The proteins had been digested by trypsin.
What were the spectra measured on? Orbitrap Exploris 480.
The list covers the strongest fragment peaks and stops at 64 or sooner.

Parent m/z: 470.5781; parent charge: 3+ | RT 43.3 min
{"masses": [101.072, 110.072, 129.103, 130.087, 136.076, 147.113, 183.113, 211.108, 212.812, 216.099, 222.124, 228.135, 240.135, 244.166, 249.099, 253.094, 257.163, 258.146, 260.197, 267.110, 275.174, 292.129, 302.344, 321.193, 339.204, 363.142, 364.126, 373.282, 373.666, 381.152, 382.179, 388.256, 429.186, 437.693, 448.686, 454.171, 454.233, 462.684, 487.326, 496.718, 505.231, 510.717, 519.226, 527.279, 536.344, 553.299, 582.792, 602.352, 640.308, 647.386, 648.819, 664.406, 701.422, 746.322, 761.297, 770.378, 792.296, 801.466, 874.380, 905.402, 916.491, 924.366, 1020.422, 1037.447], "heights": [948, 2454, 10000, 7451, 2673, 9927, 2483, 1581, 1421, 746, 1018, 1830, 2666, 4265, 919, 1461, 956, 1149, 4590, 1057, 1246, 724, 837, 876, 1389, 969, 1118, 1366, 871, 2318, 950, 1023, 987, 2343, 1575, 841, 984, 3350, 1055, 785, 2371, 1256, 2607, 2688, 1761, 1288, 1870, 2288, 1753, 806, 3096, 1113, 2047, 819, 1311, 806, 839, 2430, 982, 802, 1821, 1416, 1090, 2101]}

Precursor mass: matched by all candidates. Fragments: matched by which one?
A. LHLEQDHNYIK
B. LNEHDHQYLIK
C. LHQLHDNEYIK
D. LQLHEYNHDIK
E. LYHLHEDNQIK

B: LNEHDHQYLIK.

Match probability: 99%
Explained peaks:
101.072,imm. Q
110.072,imm. H
129.103,y1-H2O
130.087,y1-NH3
136.076,imm. Y
147.113,y1
211.108,b2-NH3
228.135,b2
249.099,EH-H2O internal
253.094,HD internal
260.197,y2
267.110,EH internal
292.129,QY internal
363.142,NEH-H2O internal
373.282,y3
373.666,b6^2+
381.152,NEH internal
429.186,b7-NH3^2+
437.693,b7^2+
510.717,b8-NH3^2+
519.226,b8^2+
527.279,y8^2+
536.344,y4
582.792,y9-H2O^2+
640.308,y10-NH3^2+
647.386,y5-NH3
648.819,y10^2+
664.406,y5
746.322,b6
801.466,y6
874.380,b7
916.491,y7
1020.422,b8-NH3
1037.447,b8